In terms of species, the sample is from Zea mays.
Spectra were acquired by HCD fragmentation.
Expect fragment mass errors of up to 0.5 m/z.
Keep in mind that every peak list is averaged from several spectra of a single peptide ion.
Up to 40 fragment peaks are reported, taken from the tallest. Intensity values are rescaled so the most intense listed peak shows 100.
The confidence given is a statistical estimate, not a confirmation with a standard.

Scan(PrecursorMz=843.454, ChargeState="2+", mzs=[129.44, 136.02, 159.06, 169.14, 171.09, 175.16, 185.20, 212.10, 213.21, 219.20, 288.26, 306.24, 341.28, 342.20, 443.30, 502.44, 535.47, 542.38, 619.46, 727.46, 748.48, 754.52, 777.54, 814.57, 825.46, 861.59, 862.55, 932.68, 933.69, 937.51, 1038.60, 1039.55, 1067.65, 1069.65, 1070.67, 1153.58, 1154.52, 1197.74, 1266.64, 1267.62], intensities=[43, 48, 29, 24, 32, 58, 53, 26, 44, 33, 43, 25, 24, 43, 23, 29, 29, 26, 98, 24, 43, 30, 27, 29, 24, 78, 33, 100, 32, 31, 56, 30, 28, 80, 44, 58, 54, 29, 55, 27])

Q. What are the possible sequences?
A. VLEFQHALEPLAYR
How sure: 99%

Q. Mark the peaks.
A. [(932.68, "y8"), (619.46, "y5"), (1069.65, "y9"), (861.59, "y7"), (175.16, "y1"), (185.20, "a2"), (136.02, "Imm-Y"), (213.21, "b2"), (1070.67, "y9 M+1"), (748.48, "y6"), (342.20, "b3"), (862.55, "y7 M+1"), (933.69, "y8 M+1"), (754.52, "b6"), (1197.74, "y10"), (535.47, "y9++"), (1067.65, "b9"), (825.46, "b7")]

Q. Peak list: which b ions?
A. b2, b3, b6, b7 and b9.

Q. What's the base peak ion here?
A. m/z 932.68: y8, the last 8 residues (ALEPLAYR), charge 1+.

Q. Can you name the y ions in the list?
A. y1, y5, y6, y7, y8, y9 and y10.